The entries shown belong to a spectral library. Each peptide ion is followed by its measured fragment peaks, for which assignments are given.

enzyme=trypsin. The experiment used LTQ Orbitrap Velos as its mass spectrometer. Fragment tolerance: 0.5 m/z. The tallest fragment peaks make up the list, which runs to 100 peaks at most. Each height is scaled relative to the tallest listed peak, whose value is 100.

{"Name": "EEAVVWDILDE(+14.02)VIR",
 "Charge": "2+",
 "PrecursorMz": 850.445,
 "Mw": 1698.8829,
 "peakList": [[1526.70, 11, "b13 isotope"], [1525.83, 11, "b13"], [1412.81, 9, "b12"], [1370.80, 9, "y11"], [1313.55, 12, "b11"], [1273.73, 16], [1272.68, 42, "y10 isotope"], [1271.63, 50, "y10"], [1174.56, 19], [1173.54, 53, "y9 isotope"], [1172.56, 100, "y9"], [1171.57, 9, "b10 isotope"], [1170.48, 12, "b10"], [1152.73, 9], [1126.03, 8], [1125.00, 9], [1076.39, 9], [1057.65, 10], [1056.50, 14, "b9 isotope"], [1055.45, 35, "b9"], [1054.66, 10], [1043.95, 14], [1028.76, 9], [1025.97, 9], [1019.54, 10], [1008.67, 12], [1003.65, 9], [996.08, 14], [992.73, 9], [987.51, 26], [986.48, 32, "y8"], [972.72, 10], [962.22, 8], [944.67, 11], [943.52, 9, "b8 isotope"], [942.46, 22, "b8"], [938.97, 9], [936.70, 8], [928.69, 8], [925.64, 11], [924.24, 14], [915.46, 9], [914.43, 15], [881.53, 11], [872.46, 9], [871.56, 12, "y7"], [864.27, 9], [838.69, 8], [837.48, 12], [835.49, 16], [833.44, 23], [832.37, 15], [831.55, 16], [830.36, 10, "b7 isotope"], [829.22, 25, "b7"], [827.70, 25], [823.26, 10], [821.91, 15], [820.22, 10], [818.75, 9], [814.14, 25], [809.45, 10], [806.68, 14], [805.41, 8], [803.49, 8], [793.50, 11], [792.42, 12], [789.84, 9], [788.21, 10], [787.40, 12], [776.76, 8], [764.53, 10], [759.49, 18, "y6 isotope"], [758.55, 48, "y6"], [730.71, 8], [714.36, 17, "b6"], [712.74, 11], [696.38, 10, "b6-18"], [682.57, 8], [678.98, 18], [665.58, 10], [664.34, 16], [646.42, 24, "y5 isotope"], [645.42, 61, "y5"], [639.70, 9], [635.47, 8], [627.31, 8, "y5-18 or y10-18^2+"], [604.62, 8], [531.38, 9], [530.28, 16, "y4"], [528.30, 12, "b5"], [511.30, 11], [510.31, 17, "b5-18"], [482.44, 8], [429.09, 19, "b4"], [412.19, 14], [411.21, 12, "b4-18"], [387.33, 12, "y3"], [312.12, 10, "b3-18"], [288.14, 9, "y2"]]}
Confidence: 90%